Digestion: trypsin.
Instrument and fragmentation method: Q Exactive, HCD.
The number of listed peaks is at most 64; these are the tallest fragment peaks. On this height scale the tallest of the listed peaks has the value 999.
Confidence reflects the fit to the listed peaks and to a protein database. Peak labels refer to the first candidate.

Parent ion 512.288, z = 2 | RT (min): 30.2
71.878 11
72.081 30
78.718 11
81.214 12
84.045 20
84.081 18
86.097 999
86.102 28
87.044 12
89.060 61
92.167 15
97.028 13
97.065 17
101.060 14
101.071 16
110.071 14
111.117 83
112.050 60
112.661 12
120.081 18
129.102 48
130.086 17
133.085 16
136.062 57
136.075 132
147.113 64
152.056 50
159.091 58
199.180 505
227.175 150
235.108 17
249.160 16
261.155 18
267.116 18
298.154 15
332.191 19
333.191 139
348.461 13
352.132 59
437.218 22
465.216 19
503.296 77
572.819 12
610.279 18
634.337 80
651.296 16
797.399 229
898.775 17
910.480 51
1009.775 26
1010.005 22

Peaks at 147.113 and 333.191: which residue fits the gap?
Observed difference: 186.078. Matching residue: tryptophan (W). Residue mass: 186.079.

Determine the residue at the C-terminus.
K (lysine).

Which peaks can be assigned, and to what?
- imm. L/I, 86.097
- a2, 199.180
- y6, 797.399
- b2, 227.175
- y2, 333.191
- imm. Y, 136.075
- y5, 634.337
- y4, 503.296
- y1, 147.113
- int(YMG), 352.132
- imm. W, 159.091
- y7, 910.480
- y1-H2O, 129.102
- int(LYMG), 465.216
- imm. K-NH3, 84.081
- y1-NH3, 130.086

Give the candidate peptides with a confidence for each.
LLYMGLWK
Assignment confidence: near certain, 99%